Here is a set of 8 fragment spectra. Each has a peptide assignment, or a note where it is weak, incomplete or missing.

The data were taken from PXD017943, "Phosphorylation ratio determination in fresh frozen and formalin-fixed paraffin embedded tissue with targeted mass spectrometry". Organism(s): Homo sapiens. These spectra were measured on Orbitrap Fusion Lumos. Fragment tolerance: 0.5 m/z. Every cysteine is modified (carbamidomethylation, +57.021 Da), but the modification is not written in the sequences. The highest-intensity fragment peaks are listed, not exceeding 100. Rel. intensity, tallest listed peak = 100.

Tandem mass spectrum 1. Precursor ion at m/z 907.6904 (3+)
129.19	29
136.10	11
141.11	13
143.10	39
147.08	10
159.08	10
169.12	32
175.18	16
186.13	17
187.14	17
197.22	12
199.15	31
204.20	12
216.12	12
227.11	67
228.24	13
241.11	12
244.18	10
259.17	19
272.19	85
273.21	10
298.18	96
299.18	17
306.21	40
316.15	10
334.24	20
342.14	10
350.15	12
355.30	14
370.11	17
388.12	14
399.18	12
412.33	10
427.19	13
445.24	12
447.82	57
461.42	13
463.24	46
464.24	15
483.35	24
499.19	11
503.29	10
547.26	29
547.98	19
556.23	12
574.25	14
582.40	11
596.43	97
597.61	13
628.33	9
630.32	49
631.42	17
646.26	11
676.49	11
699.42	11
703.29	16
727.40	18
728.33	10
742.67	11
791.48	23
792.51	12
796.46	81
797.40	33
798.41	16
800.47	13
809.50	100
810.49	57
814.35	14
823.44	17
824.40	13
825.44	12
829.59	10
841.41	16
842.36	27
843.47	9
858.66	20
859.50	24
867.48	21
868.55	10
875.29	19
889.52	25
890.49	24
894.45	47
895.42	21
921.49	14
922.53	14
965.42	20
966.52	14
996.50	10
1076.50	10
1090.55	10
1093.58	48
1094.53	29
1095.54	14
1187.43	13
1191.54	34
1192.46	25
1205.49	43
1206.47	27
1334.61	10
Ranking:
#1 GEEEEEEEEDEPVPEAPS[Phospho]PTQER	98%
Protein's organism: Homo sapiens
Marked peaks: 169.12: b2-18; 175.18: y1; 298.18: b3-18; 316.15: b3; 427.19: b4-18; 445.24: b4; 447.82: y7^2; 483.35: y8^2; 556.23: b5-18; 574.25: b5; 596.43: y10^2; 630.32: y5; 631.42: y5 M+1; 699.42: y6-98; 703.29: b6; 796.46: y7-98; 797.40: y6; 798.41: y6 M+1; 814.35: b7-18 or b14^2; 867.48: y8-98; 868.55: y8-98 M+1; 875.29: prec-98^3; 894.45: y7; 895.42: y7 M+1; 965.42: y8; 966.52: y8 M+1; 996.50: y9-98; 1076.50: y9-18; 1093.58: y10-98; 1094.53: y9; 1095.54: y9 M+1; 1187.43: b10-18; 1191.54: y10; 1192.46: y10 M+1; 1205.49: b10; 1206.47: b10 M+1

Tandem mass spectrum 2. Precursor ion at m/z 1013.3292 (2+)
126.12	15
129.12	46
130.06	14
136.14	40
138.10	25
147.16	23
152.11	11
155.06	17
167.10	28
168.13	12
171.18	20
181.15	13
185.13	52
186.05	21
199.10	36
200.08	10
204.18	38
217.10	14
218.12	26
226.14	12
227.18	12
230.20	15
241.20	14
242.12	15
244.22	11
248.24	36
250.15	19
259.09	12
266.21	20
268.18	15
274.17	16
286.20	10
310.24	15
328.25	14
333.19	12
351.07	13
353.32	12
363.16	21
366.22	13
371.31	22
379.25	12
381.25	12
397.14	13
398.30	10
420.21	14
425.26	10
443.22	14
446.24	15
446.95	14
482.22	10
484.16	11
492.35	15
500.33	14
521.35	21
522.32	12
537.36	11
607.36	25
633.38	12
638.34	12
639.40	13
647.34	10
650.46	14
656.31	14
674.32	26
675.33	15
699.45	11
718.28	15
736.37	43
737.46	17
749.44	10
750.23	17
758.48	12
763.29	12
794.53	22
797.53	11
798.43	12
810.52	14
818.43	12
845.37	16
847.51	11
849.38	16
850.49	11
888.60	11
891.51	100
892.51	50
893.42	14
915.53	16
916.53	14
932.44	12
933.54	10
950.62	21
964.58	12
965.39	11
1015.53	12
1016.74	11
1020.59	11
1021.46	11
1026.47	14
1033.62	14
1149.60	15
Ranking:
#1 ESS[Phospho]ES[Phospho]T[Phospho]NTTIEDEDTK	35%
#2 ESS[Phospho]ES[Phospho]TNT[Phospho]TIEDEDTK	20%
#3 ESS[Phospho]EST[Phospho]NT[Phospho]TIEDEDTK	15%
#4 ESSES[Phospho]T[Phospho]NT[Phospho]TIEDEDTK	5%
Positional isomers that this scan does not fully resolve.
Marked peaks, assuming the first: 129.12: y1-18; 147.16: y1; 199.10: b2-18; 217.10: b2; 230.20: y2-18; 248.24: y2; 286.20: b3-98; 363.16: y3; 366.22: b3-18; 492.35: y4; 607.36: y5; 736.37: y6; 737.46: y6 M+1; 763.29: b6-98; 849.38: y7; 850.49: y7 M+1; 932.44: y8-18; 950.62: y8; 964.58: prec-98^2

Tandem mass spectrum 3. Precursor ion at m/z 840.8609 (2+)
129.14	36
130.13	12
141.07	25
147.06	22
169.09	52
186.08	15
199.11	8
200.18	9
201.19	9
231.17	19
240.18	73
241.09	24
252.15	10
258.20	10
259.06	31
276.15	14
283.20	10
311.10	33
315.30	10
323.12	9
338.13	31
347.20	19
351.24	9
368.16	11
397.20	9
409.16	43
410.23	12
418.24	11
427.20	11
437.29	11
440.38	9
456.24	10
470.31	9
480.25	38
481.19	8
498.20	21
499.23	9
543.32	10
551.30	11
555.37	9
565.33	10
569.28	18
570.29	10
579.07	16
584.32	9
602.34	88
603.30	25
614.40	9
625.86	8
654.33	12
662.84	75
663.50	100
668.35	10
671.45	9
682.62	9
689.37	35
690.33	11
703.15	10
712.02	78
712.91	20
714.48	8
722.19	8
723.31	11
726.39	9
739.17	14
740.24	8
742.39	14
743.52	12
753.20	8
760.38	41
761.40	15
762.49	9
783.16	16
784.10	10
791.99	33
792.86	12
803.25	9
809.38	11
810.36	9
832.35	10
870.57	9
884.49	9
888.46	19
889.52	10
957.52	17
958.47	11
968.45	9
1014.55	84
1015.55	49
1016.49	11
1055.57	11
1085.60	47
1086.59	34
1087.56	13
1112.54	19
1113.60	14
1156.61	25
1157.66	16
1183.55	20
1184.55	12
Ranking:
#1 EEPAAAGS[Phospho]GAASPSAAEK	98%
Protein's organism: Homo sapiens
Marked peaks: 129.14: y1-18; 147.06: y1; 231.17: a2; 259.06: b2; 276.15: y2; 338.13: b3-18; 347.20: y3; 409.16: b4-18; 410.23: b4-18 M+1; 418.24: y4; 427.20: b4; 470.31: a5; 480.25: b5-18; 481.19: b5-18 M+1; 498.20: b5; 499.23: b5 M+1; 551.30: b6-18; 569.28: b6; 584.32: y6-18; 602.34: y6; 603.30: y6 M+1; 662.84: y16-98^2; 663.50: y15^2; 689.37: y7; 690.33: y7 M+1; 712.02: y16^2; 742.39: y8-18; 760.38: y8; 761.40: y8 M+1; 791.99: prec-98^2; 888.46: y10; 889.52: y10 M+1; 957.52: y11-98; 958.47: y11-98 M+1; 1014.55: y12-98; 1015.55: y12-98 M+1; 1055.57: y11; 1085.60: y13-98; 1086.59: y13-98 M+1; 1112.54: y12; 1113.60: y12 M+1; 1156.61: y14-98; 1157.66: y14-98 M+1; 1183.55: y13; 1184.55: y13 M+1

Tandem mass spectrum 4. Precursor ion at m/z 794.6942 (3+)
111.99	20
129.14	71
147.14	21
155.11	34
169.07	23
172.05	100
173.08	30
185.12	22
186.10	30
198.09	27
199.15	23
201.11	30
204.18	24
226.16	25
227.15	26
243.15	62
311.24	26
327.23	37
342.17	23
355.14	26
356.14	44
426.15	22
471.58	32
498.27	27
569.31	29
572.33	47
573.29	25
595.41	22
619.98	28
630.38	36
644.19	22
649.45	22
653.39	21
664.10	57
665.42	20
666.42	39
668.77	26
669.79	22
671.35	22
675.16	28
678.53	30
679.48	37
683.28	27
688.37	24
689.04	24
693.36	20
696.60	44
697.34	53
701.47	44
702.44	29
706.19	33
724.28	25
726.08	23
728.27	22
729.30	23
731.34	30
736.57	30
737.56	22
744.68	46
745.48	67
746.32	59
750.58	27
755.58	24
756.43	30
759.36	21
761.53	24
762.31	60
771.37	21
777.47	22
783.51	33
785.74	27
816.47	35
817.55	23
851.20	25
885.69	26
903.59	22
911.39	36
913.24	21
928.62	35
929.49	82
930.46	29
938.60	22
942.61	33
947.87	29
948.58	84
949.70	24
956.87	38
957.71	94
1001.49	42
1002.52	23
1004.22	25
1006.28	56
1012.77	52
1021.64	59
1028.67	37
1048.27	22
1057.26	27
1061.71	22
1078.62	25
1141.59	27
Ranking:
#1 GNAEGSS[Phospho]DEEGKLVIDEPAKEK	55%
#2 GNAEGS[Phospho]SDEEGKLVIDEPAKEK	45%
Positional isomers that this scan does not fully resolve.
Protein's organism: Homo sapiens
Marked peaks, assuming the first: 129.14: y1-18; 147.14: y1; 172.05: b2; 243.15: b3; 355.14: b4-17; 572.33: y5; 664.10: y12^2; 668.77: b13-18^2; 678.53: b14-98^2; 683.28: b7; 701.47: y6; 762.31: prec-98^3; 816.47: y7; 817.55: y7 M+1; 928.62: y17-98^2; 929.49: y8; 930.46: y8 M+1; 1006.28: y18^2; 1021.64: y19-98^2; 1028.67: y9; 1057.26: y20-98^2; 1141.59: y10

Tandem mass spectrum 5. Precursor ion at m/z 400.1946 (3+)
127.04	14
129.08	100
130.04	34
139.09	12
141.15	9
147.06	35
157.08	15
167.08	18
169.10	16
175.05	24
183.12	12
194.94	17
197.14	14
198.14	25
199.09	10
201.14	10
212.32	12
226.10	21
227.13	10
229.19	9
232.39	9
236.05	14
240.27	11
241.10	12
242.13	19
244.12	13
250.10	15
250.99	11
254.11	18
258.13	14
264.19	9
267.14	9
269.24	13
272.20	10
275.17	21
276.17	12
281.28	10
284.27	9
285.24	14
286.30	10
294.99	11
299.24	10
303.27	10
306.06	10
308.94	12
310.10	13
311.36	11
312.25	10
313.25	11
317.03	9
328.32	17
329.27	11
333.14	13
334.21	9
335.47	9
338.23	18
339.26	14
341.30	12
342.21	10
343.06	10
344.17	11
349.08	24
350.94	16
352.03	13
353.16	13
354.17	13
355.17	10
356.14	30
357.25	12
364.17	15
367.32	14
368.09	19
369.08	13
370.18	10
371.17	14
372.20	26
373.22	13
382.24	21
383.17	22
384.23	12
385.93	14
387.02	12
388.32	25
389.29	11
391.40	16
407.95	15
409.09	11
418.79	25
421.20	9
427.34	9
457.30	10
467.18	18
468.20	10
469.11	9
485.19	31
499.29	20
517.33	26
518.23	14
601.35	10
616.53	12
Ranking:
#1 GS[Phospho]GTAEVELKK	90%
#2 GSGT[Phospho]AEVELKK	10%
Positional isomers that this scan does not fully resolve.
Protein's organism: Homo sapiens
Marked peaks, assuming the first: 127.04: b2-98; 129.08: y1-18; 147.06: y1; 275.17: y2; 383.17: b4; 388.32: y3; 485.19: b6-98; 517.33: y4

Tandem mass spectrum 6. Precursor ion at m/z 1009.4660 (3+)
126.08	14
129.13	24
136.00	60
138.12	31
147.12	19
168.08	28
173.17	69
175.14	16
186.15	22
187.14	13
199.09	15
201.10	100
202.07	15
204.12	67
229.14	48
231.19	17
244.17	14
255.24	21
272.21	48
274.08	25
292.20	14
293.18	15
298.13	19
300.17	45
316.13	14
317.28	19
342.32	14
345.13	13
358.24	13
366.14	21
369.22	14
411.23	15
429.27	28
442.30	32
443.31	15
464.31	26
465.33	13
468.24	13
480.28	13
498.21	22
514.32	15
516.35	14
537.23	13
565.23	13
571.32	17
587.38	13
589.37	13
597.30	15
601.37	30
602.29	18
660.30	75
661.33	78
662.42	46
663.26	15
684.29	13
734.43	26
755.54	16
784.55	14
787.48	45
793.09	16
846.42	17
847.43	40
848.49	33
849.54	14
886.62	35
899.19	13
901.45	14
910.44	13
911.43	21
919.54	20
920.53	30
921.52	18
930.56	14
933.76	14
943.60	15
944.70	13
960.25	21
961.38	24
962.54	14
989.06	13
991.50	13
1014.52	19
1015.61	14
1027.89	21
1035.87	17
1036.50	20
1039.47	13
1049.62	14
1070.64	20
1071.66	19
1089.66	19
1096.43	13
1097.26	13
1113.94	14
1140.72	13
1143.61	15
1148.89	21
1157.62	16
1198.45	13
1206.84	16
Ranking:
#1 SLVESVSSS[Phospho]PNKESNEEEQVWHFLGK	65%
#2 SLVESVSSSPNKES[Phospho]NEEEQVWHFLGK	15%
#3 SLVESVSS[Phospho]SPNKESNEEEQVWHFLGK	10%
#4 SLVESVS[Phospho]SSPNKESNEEEQVWHFLGK	5%
Positional isomers that this scan does not fully resolve.
Protein's organism: Homo sapiens
Marked peaks, assuming the first: 129.13: y1-18; 147.12: y1; 173.17: a2; 186.15: y2-18; 201.10: b2; 204.12: y2; 272.21: a3; 300.17: b3; 317.28: y3; 411.23: b4-18; 429.27: b4; 464.31: y4; 516.35: b5; 587.38: a6; 597.30: b6-18; 601.37: y5; 787.48: y6; 886.62: y7; 930.56: y15^2; 1014.52: y8; 1015.61: y8 M+1; 1143.61: y9; 1206.84: y20^2

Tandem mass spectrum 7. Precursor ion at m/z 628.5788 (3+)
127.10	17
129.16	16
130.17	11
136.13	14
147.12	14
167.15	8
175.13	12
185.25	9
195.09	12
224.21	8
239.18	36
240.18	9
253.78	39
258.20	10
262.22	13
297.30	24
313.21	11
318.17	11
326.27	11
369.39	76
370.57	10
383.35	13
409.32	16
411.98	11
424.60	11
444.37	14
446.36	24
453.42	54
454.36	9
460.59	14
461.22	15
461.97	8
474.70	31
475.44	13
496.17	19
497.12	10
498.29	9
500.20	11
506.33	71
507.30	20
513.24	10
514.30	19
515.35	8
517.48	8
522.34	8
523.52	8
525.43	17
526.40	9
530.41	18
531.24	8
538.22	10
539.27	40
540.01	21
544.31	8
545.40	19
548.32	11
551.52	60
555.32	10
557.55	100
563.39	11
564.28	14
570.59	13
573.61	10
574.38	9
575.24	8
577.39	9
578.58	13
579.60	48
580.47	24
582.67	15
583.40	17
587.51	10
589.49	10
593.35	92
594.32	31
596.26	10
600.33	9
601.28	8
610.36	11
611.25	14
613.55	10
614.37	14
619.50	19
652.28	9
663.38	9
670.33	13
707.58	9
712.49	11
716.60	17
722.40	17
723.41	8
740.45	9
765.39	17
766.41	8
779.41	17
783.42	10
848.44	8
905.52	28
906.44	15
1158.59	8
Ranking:
#1 THSTSSS[Phospho]LGS[Phospho]GESPFSR	55%
#2 THSTSS[Phospho]SLGS[Phospho]GESPFSR	25%
#3 THST[Phospho]SSSLGS[Phospho]GESPFSR	5%
Positional isomers that this scan does not fully resolve.
Protein's organism: Homo sapiens
Marked peaks, assuming the first: 175.13: y1; 239.18: b2; 253.78: y4^2; 262.22: y2; 326.27: b3; 409.32: y3; 453.42: y9-98^2; 506.33: y4; 507.30: y4 M+1; 514.30: b5; 515.35: b5 M+1; 544.31: b10-18^2; 583.40: b6-18; 593.35: y5; 594.32: y5 M+1; 596.26: prec-98^3; 670.33: b7-98; 722.40: y6; 723.41: y6 M+1; 779.41: y7; 783.42: b8-98; 848.44: y8-98

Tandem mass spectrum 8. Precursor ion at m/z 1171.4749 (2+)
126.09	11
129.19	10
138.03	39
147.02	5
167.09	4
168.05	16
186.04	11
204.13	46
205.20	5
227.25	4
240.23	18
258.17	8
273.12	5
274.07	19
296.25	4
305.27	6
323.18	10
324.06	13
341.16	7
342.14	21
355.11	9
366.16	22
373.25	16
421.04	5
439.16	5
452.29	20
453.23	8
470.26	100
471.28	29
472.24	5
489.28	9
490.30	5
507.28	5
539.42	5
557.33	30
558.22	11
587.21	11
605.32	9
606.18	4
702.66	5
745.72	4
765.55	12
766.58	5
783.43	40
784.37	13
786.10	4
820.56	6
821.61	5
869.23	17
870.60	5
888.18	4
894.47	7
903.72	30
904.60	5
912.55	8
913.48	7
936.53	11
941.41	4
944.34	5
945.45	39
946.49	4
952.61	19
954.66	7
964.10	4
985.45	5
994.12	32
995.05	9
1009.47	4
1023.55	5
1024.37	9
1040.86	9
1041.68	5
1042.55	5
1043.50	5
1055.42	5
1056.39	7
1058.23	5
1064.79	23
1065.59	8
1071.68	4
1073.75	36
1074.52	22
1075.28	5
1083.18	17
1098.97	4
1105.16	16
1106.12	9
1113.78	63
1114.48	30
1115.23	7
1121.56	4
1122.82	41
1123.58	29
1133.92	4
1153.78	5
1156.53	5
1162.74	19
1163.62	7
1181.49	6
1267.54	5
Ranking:
#1 EKT[Phospho]PS[Phospho]PKEEDEEPESPPEK	99%
Protein's organism: Homo sapiens
Marked peaks: 129.19: y1-18; 147.02: y1; 240.23: b2-18; 258.17: b2; 341.16: b3-98; 373.25: y3; 421.04: b3-18; 439.16: b3; 452.29: y4-18; 453.23: y4-18 M+1; 470.26: y4; 471.28: y4 M+1; 539.42: y5-18; 557.33: y5; 558.22: y5 M+1; 605.32: b5-98; 606.18: b5-98 M+1; 783.43: y7; 784.37: y7 M+1; 894.47: y8-18; 903.72: y16-98^2 or y15^2; 912.55: y8; 936.53: b16-98^2; 952.61: y16^2; 994.12: y17-98^2; 1023.55: y9-18; 1122.82: prec-98^2; 1156.53: y10; 1162.74: prec-18^2; 1267.54: y11-18